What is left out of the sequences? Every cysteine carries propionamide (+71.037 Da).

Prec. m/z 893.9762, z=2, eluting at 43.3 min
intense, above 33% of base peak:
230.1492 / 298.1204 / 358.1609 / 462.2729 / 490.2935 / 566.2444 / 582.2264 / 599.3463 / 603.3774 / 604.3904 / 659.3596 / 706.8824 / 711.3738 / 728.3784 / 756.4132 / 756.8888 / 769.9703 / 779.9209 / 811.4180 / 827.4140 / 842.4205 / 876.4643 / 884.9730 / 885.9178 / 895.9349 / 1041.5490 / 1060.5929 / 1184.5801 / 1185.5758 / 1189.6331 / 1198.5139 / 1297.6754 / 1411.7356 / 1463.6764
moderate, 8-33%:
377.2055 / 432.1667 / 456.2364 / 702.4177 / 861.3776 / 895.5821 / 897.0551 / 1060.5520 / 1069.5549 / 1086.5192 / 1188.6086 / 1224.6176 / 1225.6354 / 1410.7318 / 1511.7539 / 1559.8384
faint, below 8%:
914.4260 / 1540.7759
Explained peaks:
377.2055 y3
490.2935 y4
603.3774 y5
1188.6086 y10
779.9209 y13(2+)
358.1609 b3
599.3463 b5
728.3784 b6
1184.5801 b10
1297.6754 b11
1410.7318 b12
230.1492 y2-18
1041.5490 y9-18
706.8824 y12-17(2+)
884.9730 precursor-18(2+)
1185.5758 b10 isotope
1411.7356 b12 isotope
Match: VEELKEDNQVLLETK
Assignment confidence: 99%
Close rivals: nothing close
Elemental formula: C77H131N19O29
Error: +1.0 ppm
Matched intensity: 40%
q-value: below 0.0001
Source protein: Girdin (CCDC88A, Q3V6T2)
Protein positions: 346-360
Taxon: Homo sapiens
Measured neutral mass: 1785.938 Da

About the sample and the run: The sample was sourced from Homo sapiens. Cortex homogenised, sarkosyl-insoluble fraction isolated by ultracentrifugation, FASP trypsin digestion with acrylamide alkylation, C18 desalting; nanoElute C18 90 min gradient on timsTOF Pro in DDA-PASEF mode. Sample conditions: material: cerebral cortex; clinical group: chronic traumatic encephalopathy; extract: sarkosyl-insoluble fraction. Enzymatic digestion was performed using trypsin. What were the spectra measured on? timsTOF Pro.